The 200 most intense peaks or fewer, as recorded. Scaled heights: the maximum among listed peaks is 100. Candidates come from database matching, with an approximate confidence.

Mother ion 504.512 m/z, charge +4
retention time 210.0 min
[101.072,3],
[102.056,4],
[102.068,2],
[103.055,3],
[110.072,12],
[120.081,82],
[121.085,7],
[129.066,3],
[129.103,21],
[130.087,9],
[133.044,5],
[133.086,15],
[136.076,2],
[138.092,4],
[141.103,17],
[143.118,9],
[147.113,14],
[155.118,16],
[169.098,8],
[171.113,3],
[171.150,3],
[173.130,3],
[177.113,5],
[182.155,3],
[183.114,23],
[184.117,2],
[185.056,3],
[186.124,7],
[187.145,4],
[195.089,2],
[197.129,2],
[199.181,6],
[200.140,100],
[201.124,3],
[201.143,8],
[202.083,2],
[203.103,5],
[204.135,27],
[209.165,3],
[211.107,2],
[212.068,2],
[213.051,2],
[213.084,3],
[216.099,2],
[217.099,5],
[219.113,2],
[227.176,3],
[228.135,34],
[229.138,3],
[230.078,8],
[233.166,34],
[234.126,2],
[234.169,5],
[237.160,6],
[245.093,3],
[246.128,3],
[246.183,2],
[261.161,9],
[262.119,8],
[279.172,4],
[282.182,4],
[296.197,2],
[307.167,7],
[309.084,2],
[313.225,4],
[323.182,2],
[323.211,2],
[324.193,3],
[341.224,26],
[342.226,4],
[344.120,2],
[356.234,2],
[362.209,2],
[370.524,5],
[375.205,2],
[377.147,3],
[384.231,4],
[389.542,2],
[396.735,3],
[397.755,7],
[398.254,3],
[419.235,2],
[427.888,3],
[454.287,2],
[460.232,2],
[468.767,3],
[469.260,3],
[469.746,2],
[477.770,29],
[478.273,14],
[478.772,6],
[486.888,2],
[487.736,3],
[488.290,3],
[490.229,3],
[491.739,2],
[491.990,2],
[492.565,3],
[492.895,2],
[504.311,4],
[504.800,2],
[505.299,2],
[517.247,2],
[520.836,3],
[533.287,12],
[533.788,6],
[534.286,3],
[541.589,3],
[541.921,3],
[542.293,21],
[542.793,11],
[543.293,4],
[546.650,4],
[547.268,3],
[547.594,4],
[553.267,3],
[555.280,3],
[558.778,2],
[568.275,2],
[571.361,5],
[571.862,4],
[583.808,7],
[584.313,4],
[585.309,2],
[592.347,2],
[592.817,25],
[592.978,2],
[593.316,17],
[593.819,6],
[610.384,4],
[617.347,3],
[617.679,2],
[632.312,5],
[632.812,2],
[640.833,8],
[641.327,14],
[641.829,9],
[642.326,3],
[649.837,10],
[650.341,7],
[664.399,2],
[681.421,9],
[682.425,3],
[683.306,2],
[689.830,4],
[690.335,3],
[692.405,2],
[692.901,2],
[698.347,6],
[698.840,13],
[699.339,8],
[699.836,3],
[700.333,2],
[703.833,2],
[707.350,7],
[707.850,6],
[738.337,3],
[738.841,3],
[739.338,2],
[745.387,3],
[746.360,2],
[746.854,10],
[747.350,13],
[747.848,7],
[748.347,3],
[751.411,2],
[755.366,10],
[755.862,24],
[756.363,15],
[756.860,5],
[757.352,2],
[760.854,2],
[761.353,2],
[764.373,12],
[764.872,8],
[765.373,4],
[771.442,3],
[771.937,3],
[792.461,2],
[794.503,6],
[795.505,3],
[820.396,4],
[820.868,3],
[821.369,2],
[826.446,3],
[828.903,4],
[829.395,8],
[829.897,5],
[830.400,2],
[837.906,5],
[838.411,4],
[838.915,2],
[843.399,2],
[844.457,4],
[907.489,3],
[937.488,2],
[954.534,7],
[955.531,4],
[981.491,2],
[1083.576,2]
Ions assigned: 200.140 = a2, 120.081 = imm. F, 228.135 = b2, 233.166 = LF-28 internal, 477.770 = y8^2+, 204.135 = y2, 592.817 = y10^2+, 755.862 = y13-17^2+, 129.103 = y1-18, 542.293 = y9^2+, 593.316 = y10^2+ M+1, 756.363 = y13-17^2+ M+1, 641.327 = y11-17^2+, 478.273 = y8^2+ M+1, 147.113 = y1, 698.840 = y12-17^2+, 764.373 = y13^2+, 110.072 = imm. H, 533.287 = y9-18^2+, 542.793 = y9^2+ M+1, 755.366 = y13-18^2+, 649.837 = y11^2+, 261.161 = LF internal, 641.829 = y11-17^2+ M+1, 681.421 = y6, 130.087 = y1-17, 764.872 = y13^2+ M+1, 699.339 = y12-17^2+ M+1, 640.833 = y11-18^2+, 201.143 = a2 M+1, 262.119 = FN internal, 230.078 = ND internal, 707.350 = y12^2+, 954.534 = y8, 397.755 = y7^2+, 583.808 = y10-18^2+, 121.085 = imm. F M+1, 650.341 = y11^2+ M+1, 186.124 = y2-18, 794.503 = y7, 593.819 = y10^2+ M+2, 199.181 = LL-28 internal, 707.850 = y12^2+ M+1, 478.772 = y8^2+ M+2, 533.788 = y9-18^2+ M+1, 698.347 = y12-18^2+, 234.169 = LF-28 internal M+1, 756.860 = y13-17^2+ M+2, 133.044 = imm. C(cam), 610.384 = y5, 584.313 = y10-18^2+ M+1, 543.293 = y9^2+ M+2, 102.056 = imm. E, 955.531 = y8 M+1, 313.225 = a3, 765.373 = y13^2+ M+2, 642.326 = y11-17^2+ M+2, 469.260 = y8-17^2+, 699.836 = y12-17^2+ M+2, 229.138 = b2 M+1, 398.254 = y7^2+ M+1, 490.229 = LFND internal, 682.425 = y6 M+1, 534.286 = y9-18^2+ M+2, 324.193 = b3-17, 227.176 = LL internal, 377.147 = FND internal, 795.505 = y7 M+1, 488.290 = b4, 195.089 = HG internal, 211.107 = b2-17, 202.083 = ND-28 internal, 1083.576 = y9, 234.126 = FN-28 internal, 216.099 = NT internal, 375.205 = LFN internal, 323.211 = b3-18, 344.120 = NDN internal, 700.333 = y12-17^2+ M+3, 323.182 = y3-18
ID: NLLFNDNTEC(+57.02)LARLHGK
Assignment confidence: near certain, 99%
Modified residues: carbamidomethylation on C10 | Backbone bonds with an ion: 12 of 16 | Species: Homo sapiens | Residues the ladder does not order: N1-L2, L3-F4, R13-H15

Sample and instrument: Organism: Homo sapiens. The sample: material: colorectal tissue, microdissected cells (FFPE); clinical group: cancer. Enzyme: trypsin. The experiment used HCD for fragmentation.